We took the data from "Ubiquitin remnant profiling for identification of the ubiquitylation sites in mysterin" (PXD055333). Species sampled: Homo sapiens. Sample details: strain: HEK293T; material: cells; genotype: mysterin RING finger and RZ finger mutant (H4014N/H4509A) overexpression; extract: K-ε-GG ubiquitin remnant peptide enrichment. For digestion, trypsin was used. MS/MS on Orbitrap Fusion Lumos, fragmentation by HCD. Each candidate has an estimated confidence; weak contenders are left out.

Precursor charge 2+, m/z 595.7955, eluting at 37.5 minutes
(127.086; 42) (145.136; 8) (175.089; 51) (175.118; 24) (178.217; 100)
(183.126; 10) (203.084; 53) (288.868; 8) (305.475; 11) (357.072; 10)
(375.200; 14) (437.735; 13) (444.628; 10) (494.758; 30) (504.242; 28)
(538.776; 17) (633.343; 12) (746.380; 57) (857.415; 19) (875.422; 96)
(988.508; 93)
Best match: AMLEK[GG]EAER [99%]
PTMs: a diglycine remnant of ubiquitin on K5
Calculated monoisotopic mass: 1189.5761 Da
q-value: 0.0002
Organism: Homo sapiens
Residues whose order the peaks leave open: A1-M2, A7-E8
Matched peaks: 875.422 [y6], 988.508 [y7], 746.380 [y5], 203.084 [b2], 175.089 [a2], 494.758 [y7²⁺], 504.242 [y4], 175.118 [y1], 857.415 [y6-H2O], 375.200 [y3]